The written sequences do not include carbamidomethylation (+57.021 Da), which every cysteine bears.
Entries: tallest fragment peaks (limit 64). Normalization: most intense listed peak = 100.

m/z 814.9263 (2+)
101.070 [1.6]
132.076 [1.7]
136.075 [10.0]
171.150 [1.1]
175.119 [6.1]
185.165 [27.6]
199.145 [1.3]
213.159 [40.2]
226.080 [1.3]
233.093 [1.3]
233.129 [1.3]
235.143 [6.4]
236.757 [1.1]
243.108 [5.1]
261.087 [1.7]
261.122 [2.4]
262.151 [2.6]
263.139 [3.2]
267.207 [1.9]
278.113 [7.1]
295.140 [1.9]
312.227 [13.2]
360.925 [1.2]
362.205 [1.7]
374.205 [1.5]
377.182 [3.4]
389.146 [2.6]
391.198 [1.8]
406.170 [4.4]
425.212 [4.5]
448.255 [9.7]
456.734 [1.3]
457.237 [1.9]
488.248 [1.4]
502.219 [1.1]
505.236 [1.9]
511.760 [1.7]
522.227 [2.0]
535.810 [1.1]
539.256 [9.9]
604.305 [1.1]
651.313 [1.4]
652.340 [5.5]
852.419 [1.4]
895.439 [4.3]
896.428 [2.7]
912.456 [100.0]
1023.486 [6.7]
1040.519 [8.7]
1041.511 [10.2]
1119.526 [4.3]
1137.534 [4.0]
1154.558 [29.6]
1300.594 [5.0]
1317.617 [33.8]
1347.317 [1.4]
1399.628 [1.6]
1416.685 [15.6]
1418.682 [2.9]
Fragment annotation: 175.119: y1 | 262.151: y2 | 425.212: y3 | 539.256: y4 | 652.340: y5 | 912.456: y7 | 456.734: y7²⁺ | 1040.519: y8 | 1154.558: y9 | 1317.617: y10 | 1416.685: y11 | 213.159: b2 | 312.227: b3 | 522.227: y4-NH3 | 1023.486: y8-NH3 | 511.760: y8-H2O²⁺ | 1137.534: y9-NH3 | 1300.594: y10-NH3 | 185.165: a2 | 171.150: internal VV-CO | 199.145: internal VV | 233.129: internal PY-CO | 235.143: internal VY-CO | 243.108: internal NQ | 261.122: internal PY | 263.139: internal VY | 278.113: internal YN | 362.205: internal VVY | 374.205: internal PYI | 377.182: internal VYN | 391.198: internal YIN | 406.170: internal YNQ | 488.248: internal PYIN | 505.236: internal VYNQ | 651.313: internal PYINY | 101.070: imm Q | 136.075: imm Y
Plausible peptides:
1. IVVYNQPYINYSR: 0.99
Elemental formula: C76H113N19O21
Calculated mass: 1627.8358 Da
Precursor mass error: +1.4 ppm
Backbone bonds with an ion: 10 of 12
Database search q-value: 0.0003
Neutral mass: 1627.838 Da

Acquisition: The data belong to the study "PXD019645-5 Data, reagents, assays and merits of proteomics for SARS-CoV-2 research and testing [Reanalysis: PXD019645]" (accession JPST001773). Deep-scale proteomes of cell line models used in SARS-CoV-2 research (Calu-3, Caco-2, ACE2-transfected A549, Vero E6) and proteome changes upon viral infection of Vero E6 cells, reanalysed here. Protease: trypsin. For these measurements the instrument was Orbitrap Fusion Lumos.